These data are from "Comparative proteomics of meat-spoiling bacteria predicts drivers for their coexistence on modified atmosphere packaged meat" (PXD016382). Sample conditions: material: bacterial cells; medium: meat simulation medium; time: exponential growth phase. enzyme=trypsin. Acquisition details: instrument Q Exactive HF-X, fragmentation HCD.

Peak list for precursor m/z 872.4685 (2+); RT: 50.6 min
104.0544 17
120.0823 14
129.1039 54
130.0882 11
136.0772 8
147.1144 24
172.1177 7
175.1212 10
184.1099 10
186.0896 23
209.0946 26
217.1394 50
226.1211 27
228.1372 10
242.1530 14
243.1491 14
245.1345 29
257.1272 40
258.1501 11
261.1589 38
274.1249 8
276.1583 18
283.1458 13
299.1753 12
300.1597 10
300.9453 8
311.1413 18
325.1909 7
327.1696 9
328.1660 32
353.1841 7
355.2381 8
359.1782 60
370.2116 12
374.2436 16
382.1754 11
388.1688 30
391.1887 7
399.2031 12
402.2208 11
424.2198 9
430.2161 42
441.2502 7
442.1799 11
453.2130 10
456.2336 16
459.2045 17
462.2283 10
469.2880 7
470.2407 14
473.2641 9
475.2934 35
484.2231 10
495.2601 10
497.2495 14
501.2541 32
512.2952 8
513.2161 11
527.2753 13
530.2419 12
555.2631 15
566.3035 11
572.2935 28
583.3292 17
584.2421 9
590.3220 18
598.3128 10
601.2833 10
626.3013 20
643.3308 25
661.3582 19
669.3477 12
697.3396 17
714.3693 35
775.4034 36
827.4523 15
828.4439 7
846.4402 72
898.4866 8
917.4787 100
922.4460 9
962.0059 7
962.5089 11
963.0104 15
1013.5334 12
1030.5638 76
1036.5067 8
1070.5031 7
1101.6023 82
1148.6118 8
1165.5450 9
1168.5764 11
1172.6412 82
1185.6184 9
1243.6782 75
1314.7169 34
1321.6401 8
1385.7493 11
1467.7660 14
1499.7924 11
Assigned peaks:
mz,ion
917.4787,y9
1172.6412,y12
1101.6023,y11
1030.5638,y10
1243.6782,y13
846.4402,y8
359.1782,b3
129.1039,y1-H2O
217.1394,a2
430.2161,b4
257.1272,internal-NAA
261.1589,y2
775.4034,y7
475.2934,y4
714.3693,b8
1314.7169,y14
328.1660,internal-NAAA
501.2541,b5
245.1345,b2
572.2935,b6
643.3308,b7
147.1144,y1
186.0896,internal-NA
626.3013,b7-NH3
661.3582,y6
590.3220,y5
104.0544,immonium M
697.3396,b8-NH3
374.2436,y3
827.4523,b9
555.2631,b6-NH3
243.1491,y2-H2O
299.1753,internal-INA
1013.5334,y10-NH3
370.2116,internal-INAA
1499.7924,y16
1385.7493,y15
402.2208,a4
130.0882,y1-NH3
484.2231,b5-NH3
228.1372,internal-IN
898.4866,b10
Possible peptides:
1. MINAAAAALAANADTINK, probability 0.99
Theoretical neutral mass: 1742.8985 Da; Explained intensity: 67%; Backbone bonds with an ion: 16 of 17; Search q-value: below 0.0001; Neutral mass: 1742.922 Da